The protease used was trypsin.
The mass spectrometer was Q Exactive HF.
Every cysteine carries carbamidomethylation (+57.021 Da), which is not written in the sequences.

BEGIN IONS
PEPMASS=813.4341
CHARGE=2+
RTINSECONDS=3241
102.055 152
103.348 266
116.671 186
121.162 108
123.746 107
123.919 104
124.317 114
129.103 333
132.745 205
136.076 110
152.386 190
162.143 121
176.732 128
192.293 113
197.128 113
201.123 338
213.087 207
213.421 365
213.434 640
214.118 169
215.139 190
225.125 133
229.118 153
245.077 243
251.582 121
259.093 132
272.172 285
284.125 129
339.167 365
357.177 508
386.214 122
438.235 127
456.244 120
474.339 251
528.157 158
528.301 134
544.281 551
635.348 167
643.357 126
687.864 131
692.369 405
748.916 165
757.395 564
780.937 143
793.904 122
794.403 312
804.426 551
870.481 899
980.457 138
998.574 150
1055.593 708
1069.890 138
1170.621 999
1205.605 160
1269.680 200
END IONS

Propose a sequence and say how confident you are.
{"ELNVGDKLNVGTNPR": 0.95}

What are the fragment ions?
* 1170.621 = y11
* 870.481 = y8
* 757.395 = y7
* 544.281 = y5
* 804.426 = precursor-H2O^2+
* 357.177 = b3
* 692.369 = y13^2+
* 339.167 = b3-H2O
* 272.172 = y2
* 1269.680 = y12
* 215.139 = a2
* 214.118 = internal NV
* 635.348 = y12^2+
* 748.916 = y14^2+
* 102.055 = a1
* 998.574 = y9
* 225.125 = b2-H2O
* 438.235 = b4-H2O
* 643.357 = y6
* 386.214 = y3
* 456.244 = b4